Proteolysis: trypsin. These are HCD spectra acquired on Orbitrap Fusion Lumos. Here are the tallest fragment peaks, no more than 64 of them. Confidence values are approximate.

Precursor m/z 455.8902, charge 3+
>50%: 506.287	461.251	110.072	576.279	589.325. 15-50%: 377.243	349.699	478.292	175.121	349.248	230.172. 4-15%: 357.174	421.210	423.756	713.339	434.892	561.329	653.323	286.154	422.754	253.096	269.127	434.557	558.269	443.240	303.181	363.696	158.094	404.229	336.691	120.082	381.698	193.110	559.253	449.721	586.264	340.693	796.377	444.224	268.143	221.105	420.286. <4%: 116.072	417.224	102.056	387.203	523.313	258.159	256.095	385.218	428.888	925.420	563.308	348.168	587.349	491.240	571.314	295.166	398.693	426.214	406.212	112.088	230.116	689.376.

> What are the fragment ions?
- 175.121: y1
- 303.181: y2
- 404.229: y3
- 461.251: y4
- 576.279: y5
- 713.339: y6
- 357.174: y6++
- 377.243: b1
- 506.287: b2
- 653.323: b3
- 158.094: y1-NH3
- 286.154: y2-NH3
- 387.203: y3-NH3
- 443.240: y4-H2O
- 444.224: y4-NH3
- 558.269: y5-H2O
- 559.253: y5-NH3
- 348.168: y6-H2O++
- 796.377: y7-CH4SO
- 925.420: y8-CH4SO
- 589.325: b3-CH4SO
- 349.248: a1
- 478.292: a2
- 434.557: prec-CH4SO+++
- 230.116: TQ internal
- 253.096: HD internal
- 102.056: E immonium
- 110.072: H immonium
- 112.088: R-NH3 immonium
- 120.082: F immonium
- 230.172: cleaved tag
- 434.892: prec-CH4SO+++ isotope

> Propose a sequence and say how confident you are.
[TMT6plex]-FEM[Oxidation]HDGTQR
Probability correct: 99%

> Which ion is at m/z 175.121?
You are looking at y1 at m/z 175.121, which corresponds to the last residue (R), charge 1+.

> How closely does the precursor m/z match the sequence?
We calculate m/z 455.8855, so the error is +10.4 ppm.